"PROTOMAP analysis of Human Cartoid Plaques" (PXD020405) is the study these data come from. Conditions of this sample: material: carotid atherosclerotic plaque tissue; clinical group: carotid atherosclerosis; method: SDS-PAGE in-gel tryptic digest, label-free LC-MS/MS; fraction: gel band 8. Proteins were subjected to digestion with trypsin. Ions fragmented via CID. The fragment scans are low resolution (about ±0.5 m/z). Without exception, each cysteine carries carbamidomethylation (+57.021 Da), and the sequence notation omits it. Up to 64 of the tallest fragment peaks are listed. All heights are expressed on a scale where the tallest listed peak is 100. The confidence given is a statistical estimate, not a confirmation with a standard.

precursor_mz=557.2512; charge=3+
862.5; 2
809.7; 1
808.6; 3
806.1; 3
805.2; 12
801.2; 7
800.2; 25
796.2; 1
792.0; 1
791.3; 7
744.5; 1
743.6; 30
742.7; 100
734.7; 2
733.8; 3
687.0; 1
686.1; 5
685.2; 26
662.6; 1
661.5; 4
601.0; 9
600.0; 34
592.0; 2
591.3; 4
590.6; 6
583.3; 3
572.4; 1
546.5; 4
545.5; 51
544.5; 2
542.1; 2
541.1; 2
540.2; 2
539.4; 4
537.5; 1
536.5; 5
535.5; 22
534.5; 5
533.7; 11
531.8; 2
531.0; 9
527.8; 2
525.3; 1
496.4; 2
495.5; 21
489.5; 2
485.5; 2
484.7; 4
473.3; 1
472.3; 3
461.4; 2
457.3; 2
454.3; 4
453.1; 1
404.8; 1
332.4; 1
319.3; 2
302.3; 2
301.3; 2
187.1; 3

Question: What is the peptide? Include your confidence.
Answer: ADDK(ac)ETCFAEEGKK
Assignment confidence: probable

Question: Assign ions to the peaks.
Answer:
187.1: b(2)
454.3: b(4)-H2O
472.3: b(4)
473.3: b(4) M+1
495.5: y(12)^3
533.7: y(13)^3
535.5: y(9)^2
583.3: b(5)-H2O
590.6: y(5)
600.0: y(10)^2
661.5: y(6)
662.6: y(6) M+1
685.2: y(11)^2
742.7: y(12)^2
800.2: y(13)^2
808.6: y(7)
809.7: y(7) M+1

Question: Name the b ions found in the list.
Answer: b2 and b4.

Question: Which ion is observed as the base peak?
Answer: The ion y(12)^2 gives the peak at m/z 742.7; it corresponds to the last 12 residues (DKETCFAEEGKK), charge 2+.

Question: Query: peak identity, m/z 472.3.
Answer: The identity of the m/z 472.3 peak is b(4): the first 4 residues (ADDK), charge 1+.

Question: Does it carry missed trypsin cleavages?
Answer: 1 altogether: after K13.